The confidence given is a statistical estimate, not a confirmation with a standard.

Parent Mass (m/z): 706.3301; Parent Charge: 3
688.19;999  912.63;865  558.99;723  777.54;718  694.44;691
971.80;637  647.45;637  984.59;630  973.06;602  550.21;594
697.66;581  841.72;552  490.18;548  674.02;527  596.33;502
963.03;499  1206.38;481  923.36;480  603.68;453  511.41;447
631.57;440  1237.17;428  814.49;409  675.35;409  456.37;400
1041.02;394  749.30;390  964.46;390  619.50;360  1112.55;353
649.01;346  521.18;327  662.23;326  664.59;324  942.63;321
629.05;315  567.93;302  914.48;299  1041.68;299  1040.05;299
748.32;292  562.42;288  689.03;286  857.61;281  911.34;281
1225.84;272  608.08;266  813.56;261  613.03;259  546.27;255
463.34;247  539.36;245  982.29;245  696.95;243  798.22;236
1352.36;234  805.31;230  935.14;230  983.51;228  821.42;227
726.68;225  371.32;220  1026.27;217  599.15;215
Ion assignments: {"y4": 490.18, "y5": 619.50, "y6": 748.32, "y7": 911.34, "y7^2": 456.37, "y8": 982.29, "y13^2": 726.68, "y14^2": 777.54, "y15^2": 841.72, "y16^2": 923.36, "y17^2": 973.06, "b12": 1206.38, "b12^2": 603.68, "b15^2": 814.49, "b18^2": 971.80, "b5-18": 546.27, "b15-18^2": 805.31, "b18-18^2": 963.03}
Hits:
- ATVYETPTNSAAYEESEVR | very strong
Molecular formula: C90H137N23O36; Calculated mass: 2115.9597 Da; Mass error: +4.2 ppm; Bond coverage: 11 of 18; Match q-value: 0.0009; From protein: 6-carboxy-5,6,7,8-tetrahydropterin synthase (C8U37_11293, A0A2T5IJ18); Organism: Trichococcus patagoniensis; Precursor neutral mass: 2115.968 Da; Residues the ladder does not order: A1-T2, P7-A11, S16-V18

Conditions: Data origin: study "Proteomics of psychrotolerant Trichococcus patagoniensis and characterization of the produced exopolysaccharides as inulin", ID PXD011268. Sample origin: Trichococcus patagoniensis. Cells lysed by French press; 40 µg protein run briefly on SDS gel, Coomassie stained, reduced and carbamidomethylated, cut into 4 slices, in-gel trypsin digestion; nanoLC–LTQ-Orbitrap XL MS/MS. The sample: strain: DSM 18806T; material: cells; treatment: growth at 30 °C; extract: French press lysate, in-gel tryptic digest; fraction: gel slice d. Protein cleavage by trypsin. Dissociation method: CID. Fragments were measured at unit resolution, so match them within 0.5 m/z.